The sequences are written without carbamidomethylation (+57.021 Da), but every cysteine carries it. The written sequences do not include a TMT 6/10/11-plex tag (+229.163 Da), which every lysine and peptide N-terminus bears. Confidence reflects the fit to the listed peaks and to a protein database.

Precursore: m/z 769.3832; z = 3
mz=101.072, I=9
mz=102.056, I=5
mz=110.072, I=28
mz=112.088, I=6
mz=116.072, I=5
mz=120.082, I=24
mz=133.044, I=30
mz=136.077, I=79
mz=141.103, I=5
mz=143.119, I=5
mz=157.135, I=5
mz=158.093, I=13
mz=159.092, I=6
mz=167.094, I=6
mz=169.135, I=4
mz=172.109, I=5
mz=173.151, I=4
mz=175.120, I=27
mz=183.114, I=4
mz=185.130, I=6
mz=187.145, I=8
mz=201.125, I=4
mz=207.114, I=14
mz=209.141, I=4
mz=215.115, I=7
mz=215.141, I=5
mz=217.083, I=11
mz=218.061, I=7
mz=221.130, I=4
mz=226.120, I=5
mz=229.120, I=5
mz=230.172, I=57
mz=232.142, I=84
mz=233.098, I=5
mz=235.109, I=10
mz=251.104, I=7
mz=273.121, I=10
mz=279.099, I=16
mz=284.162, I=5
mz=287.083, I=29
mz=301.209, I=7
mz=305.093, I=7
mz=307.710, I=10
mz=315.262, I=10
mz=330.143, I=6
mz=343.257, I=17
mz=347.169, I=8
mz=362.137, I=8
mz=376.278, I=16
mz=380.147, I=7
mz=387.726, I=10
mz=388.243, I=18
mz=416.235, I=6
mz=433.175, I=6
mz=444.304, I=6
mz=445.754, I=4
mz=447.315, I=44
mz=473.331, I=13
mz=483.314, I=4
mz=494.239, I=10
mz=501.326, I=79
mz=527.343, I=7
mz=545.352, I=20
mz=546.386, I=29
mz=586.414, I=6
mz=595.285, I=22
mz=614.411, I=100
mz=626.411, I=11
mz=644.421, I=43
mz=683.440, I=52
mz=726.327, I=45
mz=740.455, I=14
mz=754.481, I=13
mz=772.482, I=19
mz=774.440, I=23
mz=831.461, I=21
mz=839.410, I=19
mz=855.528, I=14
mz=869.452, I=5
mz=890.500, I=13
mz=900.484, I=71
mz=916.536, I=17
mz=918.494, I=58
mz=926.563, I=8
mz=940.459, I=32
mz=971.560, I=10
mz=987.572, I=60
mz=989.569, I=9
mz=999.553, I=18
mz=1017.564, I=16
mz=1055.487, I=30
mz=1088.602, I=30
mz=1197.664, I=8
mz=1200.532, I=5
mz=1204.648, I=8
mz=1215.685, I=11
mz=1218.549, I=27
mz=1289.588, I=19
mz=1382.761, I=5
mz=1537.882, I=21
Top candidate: ASLICGSVAYDTIMTFDGR
Estimated probability: 99%
Modifications: only the fixed ones; Molecular formula: C97[13C]4H161N24[15N]O32S2; Precursor mass error: -0.3 ppm; Share of listed intensity explained: 65%; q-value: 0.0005; Measured neutral mass: 2305.128 Da
Labelled peaks: immonium R-NH3 (112.088) | immonium F (120.082) | immonium C(cam) (133.044) | immonium Y (136.077) | y1-NH3 (158.093) | y1 (175.120) | int. SL-H2O (183.114) | int. TI-CO (187.145) | int. SL (201.125) | int. AY-CO (207.114) | y2-NH3 (215.115) | int. TI (215.141) | int. DT (217.083) | int. CG (218.061) | whole tag (230.172) | y2 (232.142) | int. MT (233.098) | int. AY (235.109) | int. YD-CO (251.104) | int. YD (279.099) | int. CGS-H2O (287.083) | b1 (301.209) | int. CGS (305.093) | y3-NH3 (330.143) | y3 (347.169) | int. YDT-H2O (362.137) | int. YDT (380.147) | b2 (388.243) | a3 (473.331) | b3-H2O (483.314) | y4 (494.239) | b3 (501.326) | a4 (586.414) | y5 (595.285) | b4 (614.411) | y6 (726.327) | b5 (774.440) | b6 (831.461) | y7 (839.410) | a7 (890.500) | b7-H2O (900.484) | b7 (918.494) | y8 (940.459) | a8 (989.569) | b8-H2O (999.553) | b8 (1017.564) | y9 (1055.487) | b9 (1088.602) | y10-H2O (1200.532) | y10 (1218.549) | y11 (1289.588)

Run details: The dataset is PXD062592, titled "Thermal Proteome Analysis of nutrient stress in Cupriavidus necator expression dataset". Sample source (organism): Cupriavidus necator H16. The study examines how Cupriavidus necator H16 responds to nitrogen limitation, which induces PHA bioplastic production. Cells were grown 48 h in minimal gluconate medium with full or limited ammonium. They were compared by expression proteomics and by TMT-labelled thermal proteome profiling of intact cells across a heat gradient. Protease for the digest: trypsin. Instrument: Q Exactive. The software merged each recognised isotope cluster into one peak at charge 1.